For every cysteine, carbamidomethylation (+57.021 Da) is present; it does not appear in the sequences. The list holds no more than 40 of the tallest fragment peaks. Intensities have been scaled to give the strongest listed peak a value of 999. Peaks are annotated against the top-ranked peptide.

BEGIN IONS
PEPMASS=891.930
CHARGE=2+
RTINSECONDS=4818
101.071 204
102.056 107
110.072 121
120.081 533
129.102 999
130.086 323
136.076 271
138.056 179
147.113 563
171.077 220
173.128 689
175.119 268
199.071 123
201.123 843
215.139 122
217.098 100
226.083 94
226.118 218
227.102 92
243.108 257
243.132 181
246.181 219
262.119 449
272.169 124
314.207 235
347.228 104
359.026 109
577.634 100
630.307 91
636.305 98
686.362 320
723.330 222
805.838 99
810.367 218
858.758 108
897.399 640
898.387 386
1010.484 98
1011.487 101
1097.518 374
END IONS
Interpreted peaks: 147.113: y1, 347.228: y3, 636.305: y5, 723.330: y6, 810.367: y7, 897.399: y8, 1010.484: y9, 1097.518: y10, 201.123: b2, 314.207: b3, 129.102: y1-H2O, 130.086: y1-NH3, 173.128: a2, 215.139: internal LE-CO, 243.108: internal NQ, 243.132: internal LE, 101.071: Q immonium, 102.056: E immonium, 1011.487: y9 M+1
Candidates:
1. SLLENQSLSSSCESLK via the M+1 peak	low
2. SLLEN(+0.98)QSLSSSCESLK	very low
3. SLLENQ(+0.98)SLSSSCESLK	very low
Protein match: Golgin subfamily B member 1 (GOLGB1, Q14789); Location: 1558-1573; Organism: Homo sapiens; Neutral mass: 1781.845 Da (M+1 peak)

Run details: Sample organism: Homo sapiens. Experimental condition: material: peripheral blood mononuclear cells; treatment: inflammatory stimulation plus dexamethasone; extract: nuclear proteins; method: Q Exactive LC-MS/MS. Peptides were produced with trypsin as the protease. Fragmentation was carried out by HCD.